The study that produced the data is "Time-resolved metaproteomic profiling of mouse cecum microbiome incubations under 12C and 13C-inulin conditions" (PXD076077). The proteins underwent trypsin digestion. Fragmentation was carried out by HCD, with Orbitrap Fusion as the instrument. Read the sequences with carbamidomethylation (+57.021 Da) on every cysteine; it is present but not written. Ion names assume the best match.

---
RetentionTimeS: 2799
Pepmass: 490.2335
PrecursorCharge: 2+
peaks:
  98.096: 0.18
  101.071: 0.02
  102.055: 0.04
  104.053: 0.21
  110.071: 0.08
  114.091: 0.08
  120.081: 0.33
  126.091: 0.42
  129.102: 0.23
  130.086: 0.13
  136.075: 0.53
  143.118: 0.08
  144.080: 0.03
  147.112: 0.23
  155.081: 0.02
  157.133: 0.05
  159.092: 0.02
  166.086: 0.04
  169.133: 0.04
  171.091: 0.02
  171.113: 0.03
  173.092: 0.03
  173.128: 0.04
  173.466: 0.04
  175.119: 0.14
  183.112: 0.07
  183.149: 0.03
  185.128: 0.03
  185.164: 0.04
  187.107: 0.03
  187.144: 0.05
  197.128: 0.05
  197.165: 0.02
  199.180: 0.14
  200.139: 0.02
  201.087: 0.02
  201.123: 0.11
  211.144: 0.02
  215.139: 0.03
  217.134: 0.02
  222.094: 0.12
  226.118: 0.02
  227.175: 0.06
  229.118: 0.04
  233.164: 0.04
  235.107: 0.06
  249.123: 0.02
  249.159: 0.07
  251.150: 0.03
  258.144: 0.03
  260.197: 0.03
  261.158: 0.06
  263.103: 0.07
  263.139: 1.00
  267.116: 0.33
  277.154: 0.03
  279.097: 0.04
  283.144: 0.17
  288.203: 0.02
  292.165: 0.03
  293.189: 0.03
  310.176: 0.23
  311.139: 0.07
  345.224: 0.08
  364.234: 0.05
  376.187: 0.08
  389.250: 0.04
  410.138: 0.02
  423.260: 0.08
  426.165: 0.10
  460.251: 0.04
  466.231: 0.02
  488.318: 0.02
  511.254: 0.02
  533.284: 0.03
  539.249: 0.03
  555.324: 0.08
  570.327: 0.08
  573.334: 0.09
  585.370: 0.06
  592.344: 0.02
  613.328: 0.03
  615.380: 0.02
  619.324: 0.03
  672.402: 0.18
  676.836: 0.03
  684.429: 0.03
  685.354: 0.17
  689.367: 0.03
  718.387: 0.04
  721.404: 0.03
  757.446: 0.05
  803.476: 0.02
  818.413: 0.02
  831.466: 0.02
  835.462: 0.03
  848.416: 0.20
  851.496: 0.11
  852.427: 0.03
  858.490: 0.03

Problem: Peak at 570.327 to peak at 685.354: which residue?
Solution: The separation is 115.027, consistent with aspartate (D) at residue mass 115.027.

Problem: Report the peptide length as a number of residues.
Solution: Length: 7 residues.

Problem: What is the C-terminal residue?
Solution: Lysine, symbol K.

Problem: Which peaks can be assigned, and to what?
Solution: 147.112 -> y1, 310.176 -> y2, 423.260 -> y3, 570.327 -> y4, 685.354 -> y5, 848.416 -> y6, 410.138 -> b3, 129.102 -> y1-H2O, 130.086 -> y1-NH3, 292.165 -> y2-H2O, 277.154 -> y4-NH3 2+, 267.116 -> a2, 376.187 -> internal DFL, 426.165 -> internal YDF, 539.249 -> internal YDFL, 104.053 -> M immonium, 120.081 -> F immonium, 136.075 -> Y immonium

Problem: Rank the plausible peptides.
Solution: MYDFLYK (99%)

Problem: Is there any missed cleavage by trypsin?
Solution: Zero missed sites.